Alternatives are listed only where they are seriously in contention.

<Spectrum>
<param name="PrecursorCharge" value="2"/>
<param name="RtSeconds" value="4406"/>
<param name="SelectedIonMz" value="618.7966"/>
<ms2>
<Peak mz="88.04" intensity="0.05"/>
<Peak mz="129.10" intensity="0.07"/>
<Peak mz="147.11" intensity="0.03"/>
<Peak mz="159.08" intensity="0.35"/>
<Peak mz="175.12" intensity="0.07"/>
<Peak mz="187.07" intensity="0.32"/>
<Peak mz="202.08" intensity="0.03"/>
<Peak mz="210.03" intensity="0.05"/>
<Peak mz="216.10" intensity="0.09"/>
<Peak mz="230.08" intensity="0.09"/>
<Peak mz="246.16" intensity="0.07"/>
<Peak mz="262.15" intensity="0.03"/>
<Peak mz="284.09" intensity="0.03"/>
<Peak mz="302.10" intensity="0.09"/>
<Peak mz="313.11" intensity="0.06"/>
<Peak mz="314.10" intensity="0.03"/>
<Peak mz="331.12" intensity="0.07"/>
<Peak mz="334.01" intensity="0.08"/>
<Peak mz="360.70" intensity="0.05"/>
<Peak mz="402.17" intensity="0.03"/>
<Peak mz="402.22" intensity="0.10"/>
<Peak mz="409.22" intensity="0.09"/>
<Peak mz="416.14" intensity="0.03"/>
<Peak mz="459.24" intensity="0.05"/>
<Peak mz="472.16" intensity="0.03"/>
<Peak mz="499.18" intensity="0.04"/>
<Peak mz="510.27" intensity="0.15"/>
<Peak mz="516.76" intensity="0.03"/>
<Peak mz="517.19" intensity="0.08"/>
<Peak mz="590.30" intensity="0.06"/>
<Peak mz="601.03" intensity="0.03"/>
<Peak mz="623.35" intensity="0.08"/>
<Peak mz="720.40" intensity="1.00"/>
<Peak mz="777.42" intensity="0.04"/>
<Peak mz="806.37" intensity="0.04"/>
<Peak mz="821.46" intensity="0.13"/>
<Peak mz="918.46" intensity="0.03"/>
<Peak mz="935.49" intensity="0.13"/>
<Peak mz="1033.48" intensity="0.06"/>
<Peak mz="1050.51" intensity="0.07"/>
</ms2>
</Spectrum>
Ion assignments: y6 = 720.40, a2 = 159.08, b2 = 187.07, y4 = 510.27, y7 = 821.46, y8 = 935.49, y7-H2O²⁺ = 402.22, b3 = 302.10, int(NT) = 216.10, y3 = 409.22, int(DN) = 230.08, b5 = 517.19, y5 = 623.35, y9 = 1050.51, int(DNT) = 331.12, y1 = 175.12, y2 = 246.16, int(DNT-H2O) = 313.11, a1 = 88.04, y6²⁺ = 360.70, y8-H2O²⁺ = 459.24, b5-H2O = 499.18, y9-H2O²⁺ = 516.76, b4 = 416.14, b3-H2O = 284.09, int(DN-CO) = 202.08
Plausible peptides:
#1 DADNTPLTYAR: 0.99
Modified residues: none
Molecular formula: C52H81N15O20
Error: +0.3 ppm
Share of listed intensity explained: 84%
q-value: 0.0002
Measured neutral mass: 1235.579 Da
Order not shown by the fragments: D1-A2

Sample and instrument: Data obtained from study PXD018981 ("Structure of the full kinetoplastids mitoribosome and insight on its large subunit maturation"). The study's record names Leishmania tarentolae and Trypanosoma cruzi cruzi. Proteins precipitated in cold ammonium acetate/methanol, digested with trypsin, analysed by nanoLC-MS/MS on a Q Exactive Plus with EASY-nanoLC 1000, label-free. enzyme=trypsin.